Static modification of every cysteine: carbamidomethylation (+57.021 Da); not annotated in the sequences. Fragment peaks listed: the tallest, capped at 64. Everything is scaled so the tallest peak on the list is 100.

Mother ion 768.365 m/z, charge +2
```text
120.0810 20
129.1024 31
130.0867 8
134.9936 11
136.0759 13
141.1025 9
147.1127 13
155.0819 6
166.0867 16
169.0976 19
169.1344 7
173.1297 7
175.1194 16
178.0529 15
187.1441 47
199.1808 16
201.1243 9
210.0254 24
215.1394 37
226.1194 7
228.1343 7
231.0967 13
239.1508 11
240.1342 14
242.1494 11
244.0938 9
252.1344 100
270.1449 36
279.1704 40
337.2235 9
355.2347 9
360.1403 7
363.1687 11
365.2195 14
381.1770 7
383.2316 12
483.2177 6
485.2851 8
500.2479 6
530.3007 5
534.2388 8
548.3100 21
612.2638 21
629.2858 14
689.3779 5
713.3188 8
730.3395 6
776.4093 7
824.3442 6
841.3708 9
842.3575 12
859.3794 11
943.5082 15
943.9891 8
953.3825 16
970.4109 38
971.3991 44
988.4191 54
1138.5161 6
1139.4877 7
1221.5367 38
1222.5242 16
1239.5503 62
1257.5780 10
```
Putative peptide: QKNEETEEPATIF
Confidence: 0.99
Chemical formula: C66H102N16O26
Calculated monoisotopic mass: 1534.7151 Da
Intensity explained: 67%
Cleavages seen: 7 of 12
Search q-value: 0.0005
Protein: Nuclear localization sequence-binding protein (NSR1, P27476)
Residues: 159-171
Protein's organism: Saccharomyces cerevisiae
Observed mass: 1534.715 Da
Order not shown by the fragments: Q1-E4, P9-T11
Peak identities:
ion	m/z
immonium F	120.0810
int(PA-CO)	141.1025
y1+	166.0867
int(PA)	169.0976
int(TI-CO)	187.1441
int(TI)	215.1394
int(ET)	231.0967
b2-H2O+	239.1508
b2-NH3+	240.1342
int(NE)	244.0938
int(PAT-H2O)	252.1344
int(PAT)	270.1449
y2+	279.1704
int(EET)	360.1403
int(PATI)	383.2316
b4-NH3+	483.2177
b4+	500.2479
y5-H2O+	530.3007
b9-H2O++	534.2388
y5+	548.3100
b5-NH3+	612.2638
b5+	629.2858
b6-NH3+	713.3188
b6+	730.3395
b7-H2O+	841.3708
b7-NH3+	842.3575
b7+	859.3794
b8-H2O+	970.4109
b8-NH3+	971.3991
b8+	988.4191
b10-H2O+	1138.5161
b10-NH3+	1139.4877
b11-H2O+	1239.5503
b11+	1257.5780

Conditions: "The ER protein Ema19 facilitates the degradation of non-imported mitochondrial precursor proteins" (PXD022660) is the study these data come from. Species in the dataset: Chlamydomonas reinhardtii and Saccharomyces cerevisiae. Recorded for this sample: material: cell lysate; medium: full medium with 2% glucose; extract: GFP-Trap co-immunoprecipitation, on-bead tryptic digest. Digestion enzyme: trypsin. Instrument for these spectra: Q Exactive HF. Processing: isotope clusters collapsed and converted to charge 1; other peaks left as measured.